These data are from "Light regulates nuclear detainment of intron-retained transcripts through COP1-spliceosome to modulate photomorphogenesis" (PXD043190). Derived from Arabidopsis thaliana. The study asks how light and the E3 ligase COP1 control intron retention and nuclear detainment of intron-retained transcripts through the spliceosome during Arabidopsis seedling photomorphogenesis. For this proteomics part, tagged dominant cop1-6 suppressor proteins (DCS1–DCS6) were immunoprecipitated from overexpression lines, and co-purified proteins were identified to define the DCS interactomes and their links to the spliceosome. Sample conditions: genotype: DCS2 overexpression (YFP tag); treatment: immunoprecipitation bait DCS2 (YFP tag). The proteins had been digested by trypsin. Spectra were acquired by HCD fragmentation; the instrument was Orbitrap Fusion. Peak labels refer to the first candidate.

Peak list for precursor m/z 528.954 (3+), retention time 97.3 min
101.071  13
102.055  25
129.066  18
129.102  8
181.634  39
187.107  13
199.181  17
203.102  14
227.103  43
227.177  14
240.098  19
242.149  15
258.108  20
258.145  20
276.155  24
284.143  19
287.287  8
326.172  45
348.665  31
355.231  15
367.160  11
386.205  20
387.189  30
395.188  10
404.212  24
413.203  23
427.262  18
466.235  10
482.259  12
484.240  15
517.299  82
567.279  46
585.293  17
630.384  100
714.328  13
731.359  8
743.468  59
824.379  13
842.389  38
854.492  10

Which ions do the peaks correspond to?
[(101.071, "imm Q"), (102.055, "imm E"), (129.102, "y1-H2O"), (187.107, "internal VS"), (199.181, "internal II-CO"), (227.103, "b2"), (227.177, "internal II"), (240.098, "internal EQ-H2O"), (242.149, "internal QI"), (258.108, "internal EQ"), (258.145, "y2-H2O"), (276.155, "y2"), (326.172, "b3"), (386.205, "y3-H2O"), (387.189, "y3-NH3"), (404.212, "y3"), (413.203, "b4"), (427.262, "y7-H2O^2"), (466.235, "b5-H2O"), (484.240, "b5"), (517.299, "y4"), (567.279, "b6-H2O"), (585.293, "b6"), (630.384, "y5"), (714.328, "b7"), (743.468, "y6"), (824.379, "b8-H2O"), (842.389, "b8"), (854.492, "y7-NH3")]

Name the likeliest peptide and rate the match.
PEVSATEQIILQEK (0.99)

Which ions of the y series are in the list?
y2, y3, y4, y5 and y6.

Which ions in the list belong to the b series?
b2, b3, b4, b5, b6, b7 and b8.

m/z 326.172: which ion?
The peak at m/z 326.172 is b3: the first 3 residues (PEV), charge 1+.

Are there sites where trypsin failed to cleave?
No missed cleavages.